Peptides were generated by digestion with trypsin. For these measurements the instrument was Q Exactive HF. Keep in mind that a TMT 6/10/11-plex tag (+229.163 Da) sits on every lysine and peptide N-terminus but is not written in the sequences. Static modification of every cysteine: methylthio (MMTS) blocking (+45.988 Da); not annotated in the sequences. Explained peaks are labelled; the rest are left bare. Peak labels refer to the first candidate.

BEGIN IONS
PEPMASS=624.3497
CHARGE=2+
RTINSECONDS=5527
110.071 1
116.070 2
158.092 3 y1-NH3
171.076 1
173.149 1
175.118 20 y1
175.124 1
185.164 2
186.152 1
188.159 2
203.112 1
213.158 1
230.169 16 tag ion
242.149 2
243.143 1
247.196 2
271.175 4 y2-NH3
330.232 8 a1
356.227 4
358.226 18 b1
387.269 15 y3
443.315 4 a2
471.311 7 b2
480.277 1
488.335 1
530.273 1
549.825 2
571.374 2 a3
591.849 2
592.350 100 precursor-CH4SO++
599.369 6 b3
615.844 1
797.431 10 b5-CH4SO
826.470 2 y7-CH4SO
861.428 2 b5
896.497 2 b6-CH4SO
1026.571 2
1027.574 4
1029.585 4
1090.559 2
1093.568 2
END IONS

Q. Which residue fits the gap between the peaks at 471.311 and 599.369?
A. Spacing 128.058 -> glutamine (Q), residue mass 128.059.

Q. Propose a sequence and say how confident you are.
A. QLQM(ox)DVIR
ID confidence: near certain

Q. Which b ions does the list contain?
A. b1, b2, b3 and b5.

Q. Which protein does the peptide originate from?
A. Twinfilin-1 (Twf1, Q91YR1, Mus musculus), residues 286 to 293; it is shared, with other genes numbering 1.